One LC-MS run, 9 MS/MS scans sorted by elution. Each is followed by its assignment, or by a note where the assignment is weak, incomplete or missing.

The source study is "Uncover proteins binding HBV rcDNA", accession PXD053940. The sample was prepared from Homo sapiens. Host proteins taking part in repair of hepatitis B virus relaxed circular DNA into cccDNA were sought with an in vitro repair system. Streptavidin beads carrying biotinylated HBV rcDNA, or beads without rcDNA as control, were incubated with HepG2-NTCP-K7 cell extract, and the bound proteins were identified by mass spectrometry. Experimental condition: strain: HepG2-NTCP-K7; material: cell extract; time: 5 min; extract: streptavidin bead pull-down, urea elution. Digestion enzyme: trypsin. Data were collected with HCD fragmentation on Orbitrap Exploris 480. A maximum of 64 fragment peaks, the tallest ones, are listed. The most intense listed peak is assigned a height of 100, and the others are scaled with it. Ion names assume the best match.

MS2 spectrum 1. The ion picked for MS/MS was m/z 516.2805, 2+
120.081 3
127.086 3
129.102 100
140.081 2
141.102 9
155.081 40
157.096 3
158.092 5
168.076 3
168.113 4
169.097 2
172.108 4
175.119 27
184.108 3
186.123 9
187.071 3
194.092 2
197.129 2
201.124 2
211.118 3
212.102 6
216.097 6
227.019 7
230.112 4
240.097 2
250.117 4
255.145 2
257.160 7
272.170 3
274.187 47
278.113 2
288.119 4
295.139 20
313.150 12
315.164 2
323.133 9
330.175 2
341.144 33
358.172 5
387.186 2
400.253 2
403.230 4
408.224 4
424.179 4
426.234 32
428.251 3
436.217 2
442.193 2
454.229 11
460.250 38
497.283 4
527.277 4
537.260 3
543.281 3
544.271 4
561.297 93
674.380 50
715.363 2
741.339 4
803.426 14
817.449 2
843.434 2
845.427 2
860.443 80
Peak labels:
175.119,y1
274.187,y2
403.230,y3
460.250,y4
561.297,y5
674.380,y6
803.426,y7
860.443,y8
172.108,b1
358.172,b3
315.164,b6 2+
158.092,y1-NH3
257.160,y2-NH3
543.281,y5-H2O
544.271,y5-NH3
211.118,b2-H2O
212.102,b2-NH3
341.144,b3-NH3
454.229,b4-NH3
741.339,b7-NH3
330.175,a3
187.071,int(GE)
288.119,int(TGE)
387.186,int(TGEV)
Likeliest peptide: [+43.0058]-KGEITGEVR
Confidence in the match: weak, 45%
Runners-up: [+43.0058]-KGELTGEVR - weak, 45%
The sequence fits with Ile and with Leu.

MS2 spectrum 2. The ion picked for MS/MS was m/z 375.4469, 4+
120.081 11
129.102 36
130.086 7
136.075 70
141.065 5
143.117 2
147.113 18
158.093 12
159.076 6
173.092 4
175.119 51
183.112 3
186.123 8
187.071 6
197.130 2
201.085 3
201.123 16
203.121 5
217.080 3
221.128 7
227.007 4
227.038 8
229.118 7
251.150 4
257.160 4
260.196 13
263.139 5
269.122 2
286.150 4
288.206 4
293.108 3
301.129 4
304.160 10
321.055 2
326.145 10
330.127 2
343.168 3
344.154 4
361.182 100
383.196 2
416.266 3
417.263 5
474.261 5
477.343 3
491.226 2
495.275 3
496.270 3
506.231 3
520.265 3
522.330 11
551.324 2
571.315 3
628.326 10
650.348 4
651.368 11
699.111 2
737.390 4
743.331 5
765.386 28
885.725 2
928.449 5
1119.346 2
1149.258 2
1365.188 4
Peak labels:
175.119,y1
304.160,y2
361.182,y3
474.261,y4
571.315,y5
186.123,b2
257.160,b3
628.326,b6
765.386,b7
383.196,b7 2+
928.449,b8
158.093,y1-NH3
286.150,y2-H2O
343.168,y3-H2O
344.154,y3-NH3
120.081,b3-H2O 2+
737.390,a7
159.076,int(GE-CO)
173.092,int(AE-CO)
187.071,int(GE)
201.085,int(AE)
251.150,int(LH)
301.129,int(HY)
330.127,int(AEE)
136.075,Imm-Y
Likeliest peptide: GKAEELHYPLGER
Confidence in the match: very strong, 99%
Modified residues: none
Bond coverage: 9 of 12
From protein: Reticulocalbin-2 (RCN2, Q14257)
Position in protein: 23-35
Species: Homo sapiens

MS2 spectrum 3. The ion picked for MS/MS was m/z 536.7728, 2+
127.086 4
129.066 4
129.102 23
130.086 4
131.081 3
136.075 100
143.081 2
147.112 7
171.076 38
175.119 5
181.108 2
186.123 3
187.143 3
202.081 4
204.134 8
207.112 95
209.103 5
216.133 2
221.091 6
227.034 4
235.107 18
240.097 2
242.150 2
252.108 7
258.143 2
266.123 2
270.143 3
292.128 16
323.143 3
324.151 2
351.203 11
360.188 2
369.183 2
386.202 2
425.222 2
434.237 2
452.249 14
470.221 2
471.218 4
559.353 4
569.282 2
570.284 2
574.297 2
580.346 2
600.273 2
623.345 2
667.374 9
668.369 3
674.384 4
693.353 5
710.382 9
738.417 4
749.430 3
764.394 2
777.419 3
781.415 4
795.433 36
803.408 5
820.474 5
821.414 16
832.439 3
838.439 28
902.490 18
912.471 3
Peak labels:
147.112,y1
204.134,y2
351.203,y3
452.249,y4
623.345,y5
710.382,y6
781.415,y7
838.439,y8
235.107,b2
292.128,b3
129.102,y1-H2O
130.086,y1-NH3
186.123,y2-H2O
434.237,y4-H2O
693.353,y6-NH3
764.394,y7-NH3
821.414,y8-NH3
207.112,a2
129.066,int(GA)
221.091,int(YG)
360.188,int(SK[+43.0058]T)
136.075,Imm-Y
Likeliest peptide: AYGASK[+43.0058]TFGK
Confidence in the match: strong, 90%
Modified residues: carbamylation on K6
Bond coverage: 8 of 9
From protein: Replication protein A 70 kDa DNA-binding subunit (RPA1, P27694)
Position in protein: 158-167
Species: Homo sapiens

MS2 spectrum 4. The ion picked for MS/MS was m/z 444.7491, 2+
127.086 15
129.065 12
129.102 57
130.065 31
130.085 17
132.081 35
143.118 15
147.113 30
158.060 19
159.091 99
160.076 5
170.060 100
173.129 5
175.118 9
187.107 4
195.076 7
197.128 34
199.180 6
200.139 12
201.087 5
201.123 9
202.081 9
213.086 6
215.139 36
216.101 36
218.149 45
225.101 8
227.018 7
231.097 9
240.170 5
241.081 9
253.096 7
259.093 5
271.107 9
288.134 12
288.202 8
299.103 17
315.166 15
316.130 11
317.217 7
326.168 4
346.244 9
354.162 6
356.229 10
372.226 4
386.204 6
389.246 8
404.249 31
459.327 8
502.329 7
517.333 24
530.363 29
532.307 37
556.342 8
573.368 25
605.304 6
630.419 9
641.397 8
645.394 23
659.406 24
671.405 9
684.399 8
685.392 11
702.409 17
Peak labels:
147.113,y1
218.149,y2
389.246,y3
502.329,y4
573.368,y5
702.409,y6
316.130,b2
129.102,y1-H2O
130.085,y1-NH3
200.139,y2-H2O
201.123,y2-NH3
372.226,y3-NH3
556.342,y5-NH3
684.399,y6-H2O
685.392,y6-NH3
288.134,a2
356.229,int(ALK[+43.0058])
159.091,Imm-W
Likeliest peptide: WEALK[+43.0058]AK
Confidence in the match: moderate, 80%
Runners-up: other - very weak, 20%

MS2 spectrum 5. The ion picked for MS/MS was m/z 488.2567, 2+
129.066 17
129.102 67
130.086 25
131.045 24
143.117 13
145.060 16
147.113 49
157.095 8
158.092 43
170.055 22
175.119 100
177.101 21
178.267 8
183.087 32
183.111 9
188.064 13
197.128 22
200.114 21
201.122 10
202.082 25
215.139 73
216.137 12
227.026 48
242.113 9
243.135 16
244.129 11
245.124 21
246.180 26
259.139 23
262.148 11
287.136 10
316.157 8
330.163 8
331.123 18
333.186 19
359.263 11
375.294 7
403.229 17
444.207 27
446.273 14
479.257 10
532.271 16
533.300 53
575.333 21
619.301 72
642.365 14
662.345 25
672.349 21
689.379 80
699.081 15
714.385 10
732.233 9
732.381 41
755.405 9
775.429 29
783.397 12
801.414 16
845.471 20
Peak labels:
147.113,y1
246.180,y2
359.263,y3
575.333,y5
689.379,y6
845.471,y8
131.045,b1
188.064,b2
287.136,b3
129.102,y1-H2O
130.086,y1-NH3
672.349,y6-NH3
170.055,b2-H2O
259.139,a3
479.257,precursor-H2O 2+
330.163,int(SEL)
331.123,int(NSE)
444.207,int(NSEL)
Likeliest peptide: [+43.0058]-SGVNSELVK
Confidence in the match: strong, 85%
Runners-up: other - very weak, 15%
Modified residues: carbamylation on the N-terminus
Bond coverage: 7 of 8
From protein: Protein DEK (DEK, P35659)
Position in protein: 169-177
Species: Homo sapiens

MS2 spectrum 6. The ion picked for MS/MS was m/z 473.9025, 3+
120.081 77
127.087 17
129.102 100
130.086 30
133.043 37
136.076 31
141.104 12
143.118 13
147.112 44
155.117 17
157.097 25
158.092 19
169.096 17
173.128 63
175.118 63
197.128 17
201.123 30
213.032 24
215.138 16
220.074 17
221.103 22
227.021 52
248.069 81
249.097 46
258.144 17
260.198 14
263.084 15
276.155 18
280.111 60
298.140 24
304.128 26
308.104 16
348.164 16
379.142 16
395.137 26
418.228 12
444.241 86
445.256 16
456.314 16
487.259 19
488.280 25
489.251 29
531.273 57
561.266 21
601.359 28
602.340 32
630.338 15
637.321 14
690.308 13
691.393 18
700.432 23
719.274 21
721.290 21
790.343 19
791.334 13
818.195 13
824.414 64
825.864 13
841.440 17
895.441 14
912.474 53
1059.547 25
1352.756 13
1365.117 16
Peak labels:
147.112,y1
276.155,y2
444.241,y4
531.273,y5
630.338,y6
841.440,y8
912.474,y9
1059.547,y10
201.123,b2
790.343,b7
129.102,y1-H2O
130.086,y1-NH3
258.144,y2-H2O
824.414,y8-NH3
895.441,y9-NH3
173.128,a2
298.140,int(PAE)
379.142,int(C[+57.0215]FA)
395.137,int(SC[+57.0215]F)
120.081,Imm-F
133.043,Imm-C(cam)
Likeliest peptide: LSC[+57.0215]FAQT[-18.0106]VSPAEK
Confidence in the match: strong, 85%
Runners-up: other - very weak, 15%
Modified residues: carbamidomethylation on C3 and dehydration on T7
Bond coverage: 9 of 12
From protein: Fascin (FSCN1, Q16658)
Position in protein: 119-131
Species: Homo sapiens

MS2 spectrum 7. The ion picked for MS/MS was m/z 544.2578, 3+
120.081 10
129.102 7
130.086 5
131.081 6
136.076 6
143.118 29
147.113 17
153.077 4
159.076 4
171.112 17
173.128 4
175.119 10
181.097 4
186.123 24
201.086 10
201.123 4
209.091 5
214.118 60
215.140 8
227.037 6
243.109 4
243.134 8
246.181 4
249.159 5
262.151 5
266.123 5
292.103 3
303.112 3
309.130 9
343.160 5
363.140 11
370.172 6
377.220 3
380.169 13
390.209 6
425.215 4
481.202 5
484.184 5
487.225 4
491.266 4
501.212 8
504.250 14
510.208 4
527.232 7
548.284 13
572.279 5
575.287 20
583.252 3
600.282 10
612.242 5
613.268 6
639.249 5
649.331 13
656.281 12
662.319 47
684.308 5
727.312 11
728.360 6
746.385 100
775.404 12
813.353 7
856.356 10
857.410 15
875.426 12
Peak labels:
175.119,y1
262.151,y2
390.209,y3
504.250,y4
575.287,y5
662.319,y6
775.404,y7
309.130,b2
380.169,b3
527.232,b4
656.281,b5
727.312,b6
856.356,b7
487.225,y4-NH3
292.103,b2-NH3
363.140,b3-NH3
510.208,b4-NH3
639.249,b5-NH3
153.077,a1
120.081,Imm-F
Likeliest peptide: [+43.0058]-HQAFEAELSANQSR
Confidence in the match: strong, 90%
Modified residues: carbamylation on the N-terminus
Bond coverage: 12 of 13
From protein: Spectrin alpha chain, non-erythrocytic 1 (SPTAN1, Q13813)
Position in protein: 614-627
Species: Homo sapiens

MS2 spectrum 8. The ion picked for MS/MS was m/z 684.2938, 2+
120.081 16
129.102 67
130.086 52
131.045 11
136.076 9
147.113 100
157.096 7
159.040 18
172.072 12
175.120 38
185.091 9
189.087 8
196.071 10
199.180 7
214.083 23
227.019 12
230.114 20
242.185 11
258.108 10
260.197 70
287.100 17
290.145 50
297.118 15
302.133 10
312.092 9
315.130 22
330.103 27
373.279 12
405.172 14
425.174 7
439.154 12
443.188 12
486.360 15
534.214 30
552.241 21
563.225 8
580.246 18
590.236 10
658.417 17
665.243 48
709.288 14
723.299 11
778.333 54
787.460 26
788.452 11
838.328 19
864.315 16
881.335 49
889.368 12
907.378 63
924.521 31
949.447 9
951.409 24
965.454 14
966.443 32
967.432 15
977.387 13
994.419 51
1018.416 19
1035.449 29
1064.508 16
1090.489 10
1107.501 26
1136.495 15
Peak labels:
175.120,y1
290.145,y2
405.172,y3
534.214,y4
665.243,y5
778.333,y6
907.378,y7
1035.449,y8
1136.495,y9
131.045,b1
590.236,b5
889.368,y7-H2O
1018.416,y8-NH3
214.083,b2-H2O
315.130,b3-H2O
443.188,b4-H2O
Likeliest peptide: [+43.0058]-STTQELMEDDR
Confidence in the match: strong, 90%
Modified residues: carbamylation on the N-terminus
Bond coverage: 10 of 10
From protein: Epiplakin (EPPK1, P58107)
Position in protein: 2205-2215
Species: Homo sapiens

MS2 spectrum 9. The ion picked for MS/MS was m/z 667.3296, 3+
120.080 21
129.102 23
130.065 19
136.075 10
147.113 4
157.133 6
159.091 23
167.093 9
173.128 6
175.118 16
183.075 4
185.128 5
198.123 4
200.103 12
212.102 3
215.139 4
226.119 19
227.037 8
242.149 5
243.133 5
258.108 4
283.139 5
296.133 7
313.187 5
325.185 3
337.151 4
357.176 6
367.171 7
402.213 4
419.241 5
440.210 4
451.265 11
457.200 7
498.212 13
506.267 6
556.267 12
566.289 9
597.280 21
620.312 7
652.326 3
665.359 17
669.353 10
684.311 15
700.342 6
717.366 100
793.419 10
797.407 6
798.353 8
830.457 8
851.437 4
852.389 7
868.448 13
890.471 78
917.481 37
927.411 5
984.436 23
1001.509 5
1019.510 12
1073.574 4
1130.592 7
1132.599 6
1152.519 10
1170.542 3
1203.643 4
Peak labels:
175.118,y1
419.241,y3
506.267,y4
620.312,y5
717.366,y6
830.457,y7
917.481,y8
1073.574,y10
1130.592,y11
296.133,b2
367.171,b3
498.212,b4
597.280,b5
684.311,b6
927.411,b8
984.436,b9
1170.542,b11
402.213,y3-NH3
700.342,y6-NH3
1152.519,b11-H2O
167.093,a1
212.102,int(PN)
325.185,int(IPN)
120.080,Imm-F
159.091,Imm-W
Likeliest peptide: [+57.0215]-HTAMVSWGGVSIPNSPFR
Confidence in the match: weak, 50%
Runners-up: H[+57.0215]TAMVSWGGVSIPNSPFR - very weak, 20%; other - very weak, 30%
These differ only in where the modification sits.